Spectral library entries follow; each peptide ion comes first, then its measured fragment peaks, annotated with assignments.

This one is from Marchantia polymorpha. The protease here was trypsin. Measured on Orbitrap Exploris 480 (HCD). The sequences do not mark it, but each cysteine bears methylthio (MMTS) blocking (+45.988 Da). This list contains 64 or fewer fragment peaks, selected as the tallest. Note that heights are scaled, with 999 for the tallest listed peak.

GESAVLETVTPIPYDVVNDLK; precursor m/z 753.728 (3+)
129.102 65 y1-H2O
130.086 39 y1-NH3
141.066 72
147.113 88 y1
159.076 191 a2
171.112 37 int AV
173.128 44 int TV-CO
183.149 278 int PI-CO
187.071 189 b2
199.107 37 int TP
201.123 84 int TV
211.144 54 int PI
213.087 34
233.128 236 int PY-CO
243.133 57 int LE
256.092 131 b3-H2O
258.144 68 int SAV
260.196 157 y2
261.122 81 int PY
274.103 90 b3
284.159 43 int TVT-H2O
302.170 45 int TVT
312.191 47 int TPI
326.171 47 int LET-H2O
327.129 143 b4-H2O
329.145 41 int VND
344.182 35 int LET
345.140 106 b4
375.222 41 y3
376.150 238 int PYD
395.191 36
413.202 59
416.213 55 a5
425.240 46
426.197 38 b5-H2O
444.208 127 b5
447.222 62
475.218 154 int PYDV
489.266 160 y4
526.287 39
527.244 37
531.776 315 y9²⁺
539.283 34 b6-H2O
557.293 73 b6
574.289 67 int PYDVV
588.335 170 y5
595.350 44
686.332 55 b7
687.403 152 y6
688.329 40 int PYDVVN
769.373 72 b8-H2O
787.384 58 b8
802.429 336 y7
803.353 142
868.438 72 b9-H2O
916.438 39
951.478 45
965.491 250 y8
969.487 82 b10-H2O
987.498 41 b10
1045.519 59 y9-NH3
1062.544 999 y9
1272.680 198 y11
1373.727 55 y12
ID confidence: 99%